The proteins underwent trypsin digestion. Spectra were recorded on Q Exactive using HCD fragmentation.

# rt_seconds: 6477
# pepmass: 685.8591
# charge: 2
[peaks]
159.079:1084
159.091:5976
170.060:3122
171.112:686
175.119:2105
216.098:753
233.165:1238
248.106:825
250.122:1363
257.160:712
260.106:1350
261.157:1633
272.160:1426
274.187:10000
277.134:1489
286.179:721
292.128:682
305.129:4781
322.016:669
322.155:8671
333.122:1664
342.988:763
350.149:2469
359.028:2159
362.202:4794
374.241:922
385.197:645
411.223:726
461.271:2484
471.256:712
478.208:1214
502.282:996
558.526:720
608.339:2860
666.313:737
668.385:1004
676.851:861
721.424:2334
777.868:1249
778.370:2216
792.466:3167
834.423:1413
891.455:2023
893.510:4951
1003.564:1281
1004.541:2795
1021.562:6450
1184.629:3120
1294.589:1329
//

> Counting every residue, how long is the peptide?
11 residues in total.

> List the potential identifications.
WYQTALFVSQK - 98%

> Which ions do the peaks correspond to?
a(2) at 322.155, y(9) at 1021.562, imm(W) at 159.091, y(8) at 893.510, y(3) at 362.202, y(7) at 792.466, y(10) at 1184.629, y(5) at 608.339, y(9)-NH3 at 1004.541, y(4) at 461.271, b(2) at 350.149, y(6) at 721.424, int LF at 261.157, y(9)-H2O at 1003.564, int LF-CO at 233.165, b(3) at 478.208, y(9)-H2O 2+ at 502.282, parent-H2O 2+ at 676.851, int SQ at 216.098, y(2)-H2O at 257.160, int YQ at 292.128